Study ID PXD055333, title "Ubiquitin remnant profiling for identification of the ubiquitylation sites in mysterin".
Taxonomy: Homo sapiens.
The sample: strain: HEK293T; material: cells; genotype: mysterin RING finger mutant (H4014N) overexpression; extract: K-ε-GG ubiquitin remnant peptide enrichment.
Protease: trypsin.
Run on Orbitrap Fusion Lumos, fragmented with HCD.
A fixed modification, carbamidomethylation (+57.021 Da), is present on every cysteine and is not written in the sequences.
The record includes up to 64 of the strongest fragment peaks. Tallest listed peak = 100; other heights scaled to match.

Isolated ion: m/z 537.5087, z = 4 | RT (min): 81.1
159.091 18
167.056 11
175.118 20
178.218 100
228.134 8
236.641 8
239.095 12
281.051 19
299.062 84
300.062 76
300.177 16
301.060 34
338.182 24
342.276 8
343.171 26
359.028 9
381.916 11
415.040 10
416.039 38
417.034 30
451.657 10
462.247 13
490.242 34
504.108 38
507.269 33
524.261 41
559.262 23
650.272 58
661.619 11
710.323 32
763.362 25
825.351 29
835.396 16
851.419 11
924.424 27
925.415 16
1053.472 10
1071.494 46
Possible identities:
1. RGEFCIAK[GG]FVDGEWYR: 0.99
Elemental formula: C97H139N27O27S
Precursor mass error: +0.1 ppm
Matched intensity: 39%
Bonds covered: 11 of 15
Protein: Staphylococcal nuclease domain-containing protein 1 (SND1, Q7KZF4)
Protein positions: 732-747
Annotated peaks: 159.091: W immonium; 175.118: y1; 338.182: y2; 343.171: b3; 462.247: a4; 490.242: b4; 524.261: y3; 650.272: b5; 710.323: y5; 763.362: b6; 825.351: y6; 924.424: y7; 1053.472: y8-H2O; 1071.494: y8